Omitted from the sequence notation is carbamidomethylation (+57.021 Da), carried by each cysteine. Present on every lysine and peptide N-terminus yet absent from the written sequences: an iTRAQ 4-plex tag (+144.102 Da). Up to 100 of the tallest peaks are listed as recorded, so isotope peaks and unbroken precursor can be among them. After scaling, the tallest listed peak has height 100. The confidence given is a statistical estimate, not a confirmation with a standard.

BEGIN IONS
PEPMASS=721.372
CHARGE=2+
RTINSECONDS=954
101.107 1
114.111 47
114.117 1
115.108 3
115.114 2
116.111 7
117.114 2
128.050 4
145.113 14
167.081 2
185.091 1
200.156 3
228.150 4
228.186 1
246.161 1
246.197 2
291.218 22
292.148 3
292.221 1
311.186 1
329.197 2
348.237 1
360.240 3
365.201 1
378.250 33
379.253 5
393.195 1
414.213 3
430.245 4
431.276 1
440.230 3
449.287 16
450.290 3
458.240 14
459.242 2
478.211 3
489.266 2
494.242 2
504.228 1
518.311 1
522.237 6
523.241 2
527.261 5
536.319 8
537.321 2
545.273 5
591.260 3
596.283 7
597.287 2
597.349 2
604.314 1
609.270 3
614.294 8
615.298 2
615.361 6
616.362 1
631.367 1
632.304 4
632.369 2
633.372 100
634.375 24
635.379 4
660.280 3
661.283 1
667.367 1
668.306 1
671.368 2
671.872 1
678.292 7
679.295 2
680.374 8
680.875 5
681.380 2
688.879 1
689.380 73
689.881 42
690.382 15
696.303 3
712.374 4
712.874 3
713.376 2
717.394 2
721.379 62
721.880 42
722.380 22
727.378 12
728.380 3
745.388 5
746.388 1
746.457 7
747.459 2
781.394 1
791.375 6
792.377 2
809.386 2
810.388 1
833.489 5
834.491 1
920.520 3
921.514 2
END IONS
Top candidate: M(ox)TESSLPSASK
Confidence: almost certain, 99%
Modifications: oxidation on M1
Explained peaks: 114.111: reporter, 114.117: reporter, 115.108: reporter, 115.114: reporter, 116.111: reporter, 117.114: reporter, 167.081: PS-H2O internal, 185.091: PS internal, 291.218: y1, 292.148: b1, 292.221: y1 iso1, 329.197: b2-CH4SO, 360.240: y2-H2O, 365.201: a2, 378.250: y2, 379.253: y2 iso1, 393.195: b2, 431.276: y3-H2O, 449.287: y3, 450.290: y3 iso1, 458.240: b3-CH4SO, 459.242: b3-CH4SO iso1, 494.242: a3, 504.228: b3-H2O, 518.311: y4-H2O, 522.237: b3, 523.241: b3 iso1, 536.319: y4, 537.321: y4 iso1, 545.273: b4-CH4SO, 591.260: b4-H2O, 609.270: b4, 615.361: y5-H2O, 616.362: y5-H2O iso1, 632.304: b5-CH4SO, 633.372: y5, 634.375: y5 iso1, 635.379: y5 iso2, 668.306: a5, 678.292: b5-H2O, 679.295: b5-H2O iso1, 689.380: precursor-CH4SO++, 689.881: precursor-CH4SO++ iso1, 690.382: precursor-CH4SO++ iso2, 696.303: b5, 712.374: precursor-H2O++, 712.874: precursor-H2O++ iso1, 713.376: precursor-H2O++ iso2, 721.379: precursor++, 721.880: precursor++ iso1, 722.380: precursor++ iso2, 745.388: b6-CH4SO, 746.388: b6-CH4SO iso1, 746.457: y6, 747.459: y6 iso1, 781.394: a6, 791.375: b6-H2O, 792.377: b6-H2O iso1, 809.386: b6, 810.388: b6 iso1, 833.489: y7, 834.491: y7 iso1, 920.520: y8

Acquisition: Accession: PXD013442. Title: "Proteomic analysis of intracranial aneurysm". The sample originates from Homo sapiens. The digestion used trypsin. Instrument used: LTQ Orbitrap. Fragmentation used: HCD.